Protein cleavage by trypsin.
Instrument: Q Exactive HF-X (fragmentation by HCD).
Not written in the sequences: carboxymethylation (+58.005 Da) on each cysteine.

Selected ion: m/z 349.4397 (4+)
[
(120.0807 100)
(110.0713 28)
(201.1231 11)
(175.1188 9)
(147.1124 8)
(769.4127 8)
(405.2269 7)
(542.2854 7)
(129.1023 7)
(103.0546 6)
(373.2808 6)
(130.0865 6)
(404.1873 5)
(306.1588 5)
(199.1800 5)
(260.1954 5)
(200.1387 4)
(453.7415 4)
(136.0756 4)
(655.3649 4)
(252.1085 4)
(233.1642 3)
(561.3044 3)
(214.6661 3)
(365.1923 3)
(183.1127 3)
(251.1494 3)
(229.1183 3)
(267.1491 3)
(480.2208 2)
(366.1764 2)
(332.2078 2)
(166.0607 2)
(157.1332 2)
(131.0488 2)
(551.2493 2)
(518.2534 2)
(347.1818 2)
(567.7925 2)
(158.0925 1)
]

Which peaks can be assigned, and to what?
y1 +R 175.1188 | y2 +M 306.1588 | y3 +V 405.2269 | y4 +H 542.2854 | y5 +I 655.3649 | y6 +N 769.4127 | y7(2+) +H 453.7415 | y9(2+) +DI 567.7925 | y1-NH3 158.0925 | a2 233.1642 | internal LD-CO 201.1231 | internal LD 229.1183 | internal IH 251.1494 | internal HN 252.1085 | internal IHN 365.1923 | internal DIH 366.1764 | internal DIHN 480.2208 | H immonium 110.0713 | F immonium 120.0807

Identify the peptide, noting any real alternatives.
  FLDIHNIHVMR, high, 99%

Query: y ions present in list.
y1, y2, y3, y4, y5, y6, y7 and y9.

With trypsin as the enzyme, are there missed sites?
No missed cleavages.

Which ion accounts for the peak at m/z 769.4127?
m/z 769.4127 is due to y6, that is, the last 6 residues (NIHVMR), charge 1+.